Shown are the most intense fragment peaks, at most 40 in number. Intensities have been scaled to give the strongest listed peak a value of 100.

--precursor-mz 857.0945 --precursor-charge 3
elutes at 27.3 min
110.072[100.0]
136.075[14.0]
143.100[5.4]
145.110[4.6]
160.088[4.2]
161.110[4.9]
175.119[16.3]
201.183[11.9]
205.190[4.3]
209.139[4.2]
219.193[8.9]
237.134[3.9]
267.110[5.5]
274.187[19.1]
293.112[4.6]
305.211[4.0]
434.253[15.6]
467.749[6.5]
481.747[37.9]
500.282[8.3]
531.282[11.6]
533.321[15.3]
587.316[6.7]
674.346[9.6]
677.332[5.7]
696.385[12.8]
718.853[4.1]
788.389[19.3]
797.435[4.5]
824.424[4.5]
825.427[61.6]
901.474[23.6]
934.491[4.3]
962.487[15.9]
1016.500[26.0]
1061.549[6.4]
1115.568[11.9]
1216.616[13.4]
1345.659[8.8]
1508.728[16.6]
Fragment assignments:
175.12,y1
274.19,y2
500.28,y4
587.32,y5
674.35,y6
788.39,y7
901.47,y8
1016.50,y9
1115.57,y10
1216.62,y11
1345.66,y12
1508.73,y13
434.25,b1
533.32,b2
696.39,b3
825.43,b4
962.49,b5
481.75,b5++
1061.55,b6
531.28,b6++
677.33,b8++
718.85,b9-H2O++
797.44,a4
934.49,a5
209.14,internal HV-CO
237.13,internal HV
267.11,internal EH
293.11,internal YE
110.07,imm(H)
136.08,imm(Y)
305.21,intact tag
Likeliest peptide: (+304.21)-EVYEHVYETVDINSSPEVR
Confidence: firm
PTMs: an iTRAQ 8-plex tag on the N-terminus; Calculated monoisotopic mass: 2568.2651 Da; Precursor error: -1.3 ppm; Share of listed intensity explained: 90%; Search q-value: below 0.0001; Protein match: Protein lin-7 homolog (A0A3Q1FVU4); Position in protein: 52-70; Organism: Acanthochromis polyacanthus; Residues whose order the peaks leave open: P16-E17

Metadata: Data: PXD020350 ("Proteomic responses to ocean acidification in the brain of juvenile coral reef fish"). Sample organism: Acanthochromis polyacanthus. Sample details: material: whole brain; time: juvenile, 5 weeks old; extract: protein, tryptic peptides, SCX fractionated; mixed channels: control and elevated CO2 (short-term, long-term, inter-generational) for sensitive and tolerant parental phenotypes. The proteins had been digested by trypsin. Data were collected on Q Exactive HF.